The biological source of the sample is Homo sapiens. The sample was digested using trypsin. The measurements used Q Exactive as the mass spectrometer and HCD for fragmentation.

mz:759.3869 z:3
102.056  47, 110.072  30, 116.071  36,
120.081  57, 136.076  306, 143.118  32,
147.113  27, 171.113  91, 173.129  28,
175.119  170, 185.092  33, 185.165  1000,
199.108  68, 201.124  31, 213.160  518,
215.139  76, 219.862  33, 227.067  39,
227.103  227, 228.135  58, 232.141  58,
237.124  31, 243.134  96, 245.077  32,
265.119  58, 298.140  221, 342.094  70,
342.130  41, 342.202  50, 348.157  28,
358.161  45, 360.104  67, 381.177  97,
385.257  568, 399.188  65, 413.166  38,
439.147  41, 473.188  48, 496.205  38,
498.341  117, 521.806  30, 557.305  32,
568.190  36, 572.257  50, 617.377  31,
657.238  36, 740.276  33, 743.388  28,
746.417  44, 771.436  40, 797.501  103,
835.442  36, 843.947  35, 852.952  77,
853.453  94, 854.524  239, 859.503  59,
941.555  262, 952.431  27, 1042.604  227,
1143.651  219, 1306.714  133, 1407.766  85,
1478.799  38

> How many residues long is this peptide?
Peptide length = 20 residues.

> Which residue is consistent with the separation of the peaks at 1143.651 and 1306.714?
Observed 163.063, residue mass 163.063, matched to tyrosine (Y).

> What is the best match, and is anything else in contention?
VLEDDPEATYTTSGGK[GG]IPIR, 0.99

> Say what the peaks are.
y(1) 175.119; y(3) 385.257; y(4) 498.341; y(6) 797.501; y(7) 854.524; y(8) 941.555; y(9) 1042.604; y(9)^2+ 521.806; y(10) 1143.651; y(11) 1306.714; y(12) 1407.766; y(13) 1478.799; y(15)^2+ 852.952; b(2) 213.160; b(3) 342.202; b(5) 572.257; y(15)-18^2+ 843.947; b(9)-18 952.431; a(2) 185.165; int(PE-28) 199.108; int(LE-28) 215.139; int(ED-18) 227.067; int(PE) 227.103; int(TY-28) 237.124; int(LE) 243.134; int(ED) 245.077; int(TY) 265.119; int(PEA) 298.140; int(EDD-18) 342.094; int(DPE) 342.130; int(LED) 358.161; int(EDD) 360.104; int(PEAT) 399.188; int(DPEA) 413.166; int(LEDD) 473.188; imm. E 102.056; imm. Y 136.076; y(15)^2+ iso1 853.453

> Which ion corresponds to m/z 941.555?
m/z 941.555 is labelled y(8), which refers to the last 8 residues (SGGKIPIR), charge 1+.

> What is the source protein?
Ephrin type-A receptor 2 (EPHA2, P29317), residues 763 to 782.